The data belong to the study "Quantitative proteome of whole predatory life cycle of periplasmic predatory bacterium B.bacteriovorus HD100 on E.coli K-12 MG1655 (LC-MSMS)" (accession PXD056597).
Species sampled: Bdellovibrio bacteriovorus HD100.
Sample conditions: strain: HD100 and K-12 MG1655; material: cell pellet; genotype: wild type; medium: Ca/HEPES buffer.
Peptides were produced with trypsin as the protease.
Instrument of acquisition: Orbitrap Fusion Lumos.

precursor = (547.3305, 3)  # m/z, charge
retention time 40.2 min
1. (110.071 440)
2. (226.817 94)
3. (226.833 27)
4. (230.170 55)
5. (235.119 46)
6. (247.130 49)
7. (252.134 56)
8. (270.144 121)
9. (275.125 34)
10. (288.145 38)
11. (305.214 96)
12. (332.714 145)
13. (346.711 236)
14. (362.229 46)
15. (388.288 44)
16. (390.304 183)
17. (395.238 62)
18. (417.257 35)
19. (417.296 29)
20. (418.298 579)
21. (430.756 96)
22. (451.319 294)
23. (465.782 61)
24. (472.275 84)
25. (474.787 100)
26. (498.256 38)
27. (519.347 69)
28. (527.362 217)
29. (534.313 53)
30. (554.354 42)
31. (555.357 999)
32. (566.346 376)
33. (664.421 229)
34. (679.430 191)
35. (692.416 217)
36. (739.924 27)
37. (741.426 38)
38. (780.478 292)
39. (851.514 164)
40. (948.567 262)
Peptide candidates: {"(tmtpro)-IHHPATLDK(tmtpro)": 0.99}
Formula: C62[13C]14H124N16[15N]4O19
Calculated mass: 1638.9703 Da
Precursor mass error: -0.4 ppm
Protein match: Aminoglycoside phosphotransferase domain-containing protein (Bd0154, Q6MRD4)
Position in protein: 131-139
Organism: Bdellovibrio bacteriovorus
Neutral mass: 1638.970 Da
Fragment ions:
b2: 555.36
b1: 418.30
immonium H: 110.07
y2: 566.35
y1: 451.32
y4: 780.48
y6: 948.57
b3^2: 346.71
a3: 664.42
a2: 527.36
b3: 692.42
y3: 679.43
a1: 390.30
y5: 851.51
internal-PAT: 270.14
y6^2: 474.79
intact tag: 305.21
b5^2: 430.76
b6-H2O^2: 472.28
b4^2: 395.24
y6-H2O^2: 465.78
internal-PAT-H2O: 252.13
y7-H2O^2: 534.31
internal-HH-CO: 247.13
internal-HP: 235.12
internal-PATLD: 498.26
y5-H2O^2: 417.26
internal-HH: 275.13